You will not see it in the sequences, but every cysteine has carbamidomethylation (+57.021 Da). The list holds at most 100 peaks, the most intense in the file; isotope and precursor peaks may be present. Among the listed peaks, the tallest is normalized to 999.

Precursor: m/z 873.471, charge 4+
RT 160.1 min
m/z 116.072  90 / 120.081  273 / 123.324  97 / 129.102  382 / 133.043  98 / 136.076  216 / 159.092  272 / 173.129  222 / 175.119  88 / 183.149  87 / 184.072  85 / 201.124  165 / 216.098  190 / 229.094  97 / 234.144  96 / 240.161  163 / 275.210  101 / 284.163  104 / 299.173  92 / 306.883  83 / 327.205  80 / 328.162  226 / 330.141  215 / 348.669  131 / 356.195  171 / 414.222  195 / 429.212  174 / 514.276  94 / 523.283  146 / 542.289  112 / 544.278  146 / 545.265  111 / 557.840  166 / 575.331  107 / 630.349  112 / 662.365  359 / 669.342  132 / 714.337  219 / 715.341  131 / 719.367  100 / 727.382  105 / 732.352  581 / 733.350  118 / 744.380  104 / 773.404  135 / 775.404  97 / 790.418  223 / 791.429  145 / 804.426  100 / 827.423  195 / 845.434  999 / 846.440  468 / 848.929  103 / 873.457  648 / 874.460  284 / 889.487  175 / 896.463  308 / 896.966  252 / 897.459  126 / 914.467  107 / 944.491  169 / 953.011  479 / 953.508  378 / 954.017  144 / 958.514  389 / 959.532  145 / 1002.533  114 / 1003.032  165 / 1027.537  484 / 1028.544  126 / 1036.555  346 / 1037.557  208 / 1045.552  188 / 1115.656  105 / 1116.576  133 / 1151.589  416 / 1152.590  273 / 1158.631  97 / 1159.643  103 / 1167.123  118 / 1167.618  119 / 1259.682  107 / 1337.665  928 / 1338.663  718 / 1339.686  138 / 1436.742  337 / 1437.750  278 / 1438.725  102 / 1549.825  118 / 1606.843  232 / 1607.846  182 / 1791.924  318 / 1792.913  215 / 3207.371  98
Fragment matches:
m/z 275.210: y2 +KK
m/z 575.331: y4 +NW
m/z 662.365: y5 +S
m/z 790.418: y6 +Q
m/z 889.487: y7 +V
m/z 1036.555: y8 +F
m/z 1151.589: y9 +D
m/z 1337.665: y10 +W
m/z 669.342: y10++
m/z 1436.742: y11 +V
m/z 1549.825: y12 +L
m/z 775.404: y12++
m/z 1606.843: y13 +G
m/z 1791.924: y15 +GQ
m/z 896.463: y15++
m/z 953.011: y16++ +I
m/z 1002.533: y17++ +V
m/z 1116.576: y19++ +NN
m/z 1167.123: y20++ +T
m/z 544.278: b5
m/z 732.352: b7 +ST
m/z 845.434: b8 +I
m/z 958.514: b9 +I
m/z 1045.552: b10 +S
m/z 523.283: b10++
m/z 1158.631: b11 +I
m/z 1259.682: b12 +T
m/z 630.349: b12++
m/z 744.380: b14++ +NN
m/z 129.102: y1-H2O
m/z 773.404: y6-NH3
m/z 944.491: y16-NH3++
m/z 714.337: b7-H2O
m/z 827.423: b8-H2O
m/z 414.222: b8-H2O++
m/z 1027.537: b10-H2O
m/z 514.276: b10-H2O++
m/z 173.129: int IS-CO
m/z 201.124: int IS
m/z 216.098: int TN
m/z 229.094: int NN
m/z 299.173: int IGQ
m/z 327.205: int NVI
m/z 328.162: int NNV
m/z 330.141: int TNN
m/z 356.195: int IGQG
m/z 429.212: int TNNV
m/z 120.081: imm F
m/z 159.092: imm W
m/z 715.341: b7-H2O isotope
m/z 733.350: b7 isotope
m/z 846.440: b8 isotope
m/z 896.966: y15++ isotope
m/z 953.508: y16++ isotope
m/z 954.017: y16++ 2nd isotope
m/z 1003.032: y17++ isotope
m/z 1028.544: b10-H2O isotope
m/z 1037.557: y8 isotope
m/z 1152.590: y9 isotope
m/z 1159.643: b11 isotope
m/z 1167.618: y20++ isotope
m/z 1338.663: y10 isotope
m/z 1437.750: y11 isotope
m/z 1607.846: y13 isotope
m/z 1792.913: y15 isotope
Plausible peptides: {"KQDATSTIISITNNVIGQGLVWDFVQSNWKK": "90%"}
Elemental formula: C157H248N42O48
Monoisotopic mass: 3489.8256 Da
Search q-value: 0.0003
Organism: Homo sapiens
Neutral mass: 3489.855 Da
Residues the ladder does not order: K1-T5, S6-T7, G17-Q18, N28-W29

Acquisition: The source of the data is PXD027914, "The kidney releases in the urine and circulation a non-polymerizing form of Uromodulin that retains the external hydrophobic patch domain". The sample was obtained from Homo sapiens. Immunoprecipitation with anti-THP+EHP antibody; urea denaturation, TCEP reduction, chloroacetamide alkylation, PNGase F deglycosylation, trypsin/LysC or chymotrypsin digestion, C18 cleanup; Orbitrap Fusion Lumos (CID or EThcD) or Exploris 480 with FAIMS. Sample details: material: urine; method: Orbitrap Exploris 480, FAIMS 3 compensation voltages, 180 min gradient. Enzyme: trypsin. How were the ions fragmented? By HCD.